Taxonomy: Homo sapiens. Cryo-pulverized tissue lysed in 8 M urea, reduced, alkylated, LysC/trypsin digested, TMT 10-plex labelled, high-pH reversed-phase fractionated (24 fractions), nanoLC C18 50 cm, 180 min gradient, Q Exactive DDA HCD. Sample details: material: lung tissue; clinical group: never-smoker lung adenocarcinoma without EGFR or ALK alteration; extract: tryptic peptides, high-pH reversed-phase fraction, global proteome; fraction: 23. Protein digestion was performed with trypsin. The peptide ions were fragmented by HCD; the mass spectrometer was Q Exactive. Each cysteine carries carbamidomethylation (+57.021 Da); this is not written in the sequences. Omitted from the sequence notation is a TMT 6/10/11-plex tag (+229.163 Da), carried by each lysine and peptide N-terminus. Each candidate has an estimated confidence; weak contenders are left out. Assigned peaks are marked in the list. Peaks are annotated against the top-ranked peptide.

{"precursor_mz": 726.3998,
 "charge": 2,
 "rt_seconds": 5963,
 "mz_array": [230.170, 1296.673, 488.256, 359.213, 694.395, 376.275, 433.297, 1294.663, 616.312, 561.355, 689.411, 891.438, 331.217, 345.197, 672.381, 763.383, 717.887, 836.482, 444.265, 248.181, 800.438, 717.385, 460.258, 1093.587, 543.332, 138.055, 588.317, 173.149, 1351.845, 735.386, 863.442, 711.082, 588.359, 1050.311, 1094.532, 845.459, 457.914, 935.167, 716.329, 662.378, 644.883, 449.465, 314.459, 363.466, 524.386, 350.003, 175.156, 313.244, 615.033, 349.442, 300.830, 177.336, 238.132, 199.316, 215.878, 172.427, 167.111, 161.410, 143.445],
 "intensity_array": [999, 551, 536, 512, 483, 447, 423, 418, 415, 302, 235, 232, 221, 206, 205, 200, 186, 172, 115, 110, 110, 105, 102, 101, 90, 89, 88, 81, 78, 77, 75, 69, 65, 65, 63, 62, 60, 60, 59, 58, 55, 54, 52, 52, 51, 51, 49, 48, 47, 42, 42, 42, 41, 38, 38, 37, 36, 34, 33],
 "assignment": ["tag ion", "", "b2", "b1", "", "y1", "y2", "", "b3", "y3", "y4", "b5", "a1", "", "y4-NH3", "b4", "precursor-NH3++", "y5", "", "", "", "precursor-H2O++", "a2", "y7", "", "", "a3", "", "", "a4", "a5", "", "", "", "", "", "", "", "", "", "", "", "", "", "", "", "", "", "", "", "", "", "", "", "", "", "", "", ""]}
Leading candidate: EEQFQQGK
Estimated confidence: very strong, 99%
Modified residues: only the fixed ones; Molecular formula: C58[13C]8H104N14[15N]2O20; Calculated mass: 1450.7822 Da; Explained intensity: 60%; Cleavages seen: 7 of 7; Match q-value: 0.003; Organism: Homo sapiens; Cleavage: one end was not made by the enzyme; Stretches of unproven order: none